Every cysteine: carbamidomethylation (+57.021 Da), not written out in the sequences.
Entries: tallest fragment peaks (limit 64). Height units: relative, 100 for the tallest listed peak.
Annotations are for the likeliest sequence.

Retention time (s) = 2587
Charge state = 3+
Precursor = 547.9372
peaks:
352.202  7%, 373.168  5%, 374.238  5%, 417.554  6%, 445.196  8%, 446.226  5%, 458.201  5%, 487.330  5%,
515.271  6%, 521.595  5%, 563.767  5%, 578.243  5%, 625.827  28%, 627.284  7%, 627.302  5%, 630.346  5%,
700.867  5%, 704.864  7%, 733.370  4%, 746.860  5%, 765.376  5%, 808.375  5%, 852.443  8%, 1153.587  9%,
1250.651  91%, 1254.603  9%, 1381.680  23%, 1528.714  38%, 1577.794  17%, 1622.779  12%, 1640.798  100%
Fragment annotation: 1528.71 y13, 1381.68 y12, 852.44 y7, 627.30 y11++, 374.24 y3, 487.33 y4, 578.24 b10++
Possible peptides: {"LM(ox)KPGSCN(deam)SYILNK": "50%", "LMKP(ox)GSCN(deam)SYILNK": "10%"}
The doubt is over which residue is modified.
Neutral mass: 1640.790 Da

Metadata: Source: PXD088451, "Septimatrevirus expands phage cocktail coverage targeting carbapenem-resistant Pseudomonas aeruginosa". Cleavage enzyme: trypsin. Analysis was carried out on timsTOF HT.